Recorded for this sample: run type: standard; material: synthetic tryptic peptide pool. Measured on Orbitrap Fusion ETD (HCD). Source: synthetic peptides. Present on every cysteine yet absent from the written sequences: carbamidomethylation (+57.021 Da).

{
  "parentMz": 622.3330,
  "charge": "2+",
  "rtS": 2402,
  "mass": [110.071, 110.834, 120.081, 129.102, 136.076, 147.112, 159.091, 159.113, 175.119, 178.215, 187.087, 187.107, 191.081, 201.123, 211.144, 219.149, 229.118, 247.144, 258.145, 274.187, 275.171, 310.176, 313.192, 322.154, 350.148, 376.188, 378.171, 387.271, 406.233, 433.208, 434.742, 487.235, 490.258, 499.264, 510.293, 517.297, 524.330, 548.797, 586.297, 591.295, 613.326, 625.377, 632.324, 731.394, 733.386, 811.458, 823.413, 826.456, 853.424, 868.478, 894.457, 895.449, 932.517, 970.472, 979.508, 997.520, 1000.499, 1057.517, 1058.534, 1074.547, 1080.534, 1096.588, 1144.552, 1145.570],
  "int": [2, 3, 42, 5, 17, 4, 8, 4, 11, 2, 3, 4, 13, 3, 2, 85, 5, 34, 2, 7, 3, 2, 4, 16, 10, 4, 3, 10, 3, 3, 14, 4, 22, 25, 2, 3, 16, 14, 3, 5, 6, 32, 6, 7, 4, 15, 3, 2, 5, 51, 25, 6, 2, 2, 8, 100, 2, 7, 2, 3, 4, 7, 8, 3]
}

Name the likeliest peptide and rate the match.
FVEGWTHLVR
Reliability: confident, 99%

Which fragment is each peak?
imm. H = 110.071, imm. F = 120.081, imm. W = 159.091, y1 = 175.119, VE-CO internal = 201.123, a2 = 219.149, VE internal = 229.118, b2 = 247.144, y2 = 274.187, y5²⁺ = 313.192, b3 = 376.188, y3 = 387.271, y6²⁺ = 406.233, b4 = 433.208, y7²⁺ = 434.742, y8-H2O²⁺ = 490.258, y8²⁺ = 499.264, y4 = 524.330, y9²⁺ = 548.797, prec-H2O²⁺ = 613.326, y5 = 625.377, y6 = 811.458, y7 = 868.478, b8 = 970.472, y8-H2O = 979.508, y8 = 997.520, y9 = 1096.588

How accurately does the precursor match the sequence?
The expected m/z is 622.3327, making the error +0.4 ppm.

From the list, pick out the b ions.
b2, b3, b4 and b8.

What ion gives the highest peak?
The signal at m/z 997.520 corresponds to y8, namely the last 8 residues (EGWTHLVR), charge 1+.

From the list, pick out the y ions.
y1, y2, y3, y4, y5, y6, y7, y8 and y9.